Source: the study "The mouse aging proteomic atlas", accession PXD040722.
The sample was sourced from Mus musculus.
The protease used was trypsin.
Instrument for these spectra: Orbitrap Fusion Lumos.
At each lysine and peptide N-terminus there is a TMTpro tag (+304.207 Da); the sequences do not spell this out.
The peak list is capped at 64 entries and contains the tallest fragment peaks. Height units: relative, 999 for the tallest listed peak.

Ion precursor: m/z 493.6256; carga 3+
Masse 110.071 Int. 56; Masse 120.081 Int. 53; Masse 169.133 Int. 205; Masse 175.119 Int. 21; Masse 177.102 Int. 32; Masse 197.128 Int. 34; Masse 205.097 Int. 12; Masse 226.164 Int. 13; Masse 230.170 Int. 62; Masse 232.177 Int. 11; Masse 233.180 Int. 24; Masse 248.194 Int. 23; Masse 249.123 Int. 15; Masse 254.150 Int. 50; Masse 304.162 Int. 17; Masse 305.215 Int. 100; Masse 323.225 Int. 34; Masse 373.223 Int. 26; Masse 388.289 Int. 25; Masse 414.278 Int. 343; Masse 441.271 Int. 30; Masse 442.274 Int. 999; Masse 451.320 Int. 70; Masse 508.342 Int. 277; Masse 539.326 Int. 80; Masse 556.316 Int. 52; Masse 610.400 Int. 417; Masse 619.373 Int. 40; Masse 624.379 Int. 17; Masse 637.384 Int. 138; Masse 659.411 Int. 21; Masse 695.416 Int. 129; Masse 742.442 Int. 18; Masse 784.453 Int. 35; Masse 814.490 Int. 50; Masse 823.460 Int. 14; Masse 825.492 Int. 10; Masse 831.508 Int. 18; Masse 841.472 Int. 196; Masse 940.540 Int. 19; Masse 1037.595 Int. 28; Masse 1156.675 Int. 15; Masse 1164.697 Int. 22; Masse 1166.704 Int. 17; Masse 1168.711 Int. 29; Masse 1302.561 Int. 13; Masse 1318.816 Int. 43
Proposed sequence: HPVGFEGK (secure)
Modifications: only the fixed ones; Mass error: +0.8 ppm; Bonds covered: 7 of 7; Protein: Dimethylaniline monooxygenase [N-oxide-forming] 2 (Fmo2, Q8K2I3); Observed mass: 1477.855 Da
Ion assignments: 110.071 [immonium H] | 120.081 [immonium F] | 169.133 [internal PV-CO] | 177.102 [internal GF-CO] | 197.128 [internal PV] | 205.097 [internal GF] | 226.164 [y1 2+] | 254.150 [internal PVG] | 305.215 [intact tag] | 414.278 [a1] | 442.274 [b1] | 451.320 [y1] | 508.342 [y2] | 539.326 [b2] | 610.400 [a3] | 619.373 [y3-H2O] | 637.384 [y3] | 695.416 [b4] | 784.453 [y4] | 823.460 [y5-H2O] | 841.472 [y5] | 940.540 [y6] | 1037.595 [y7]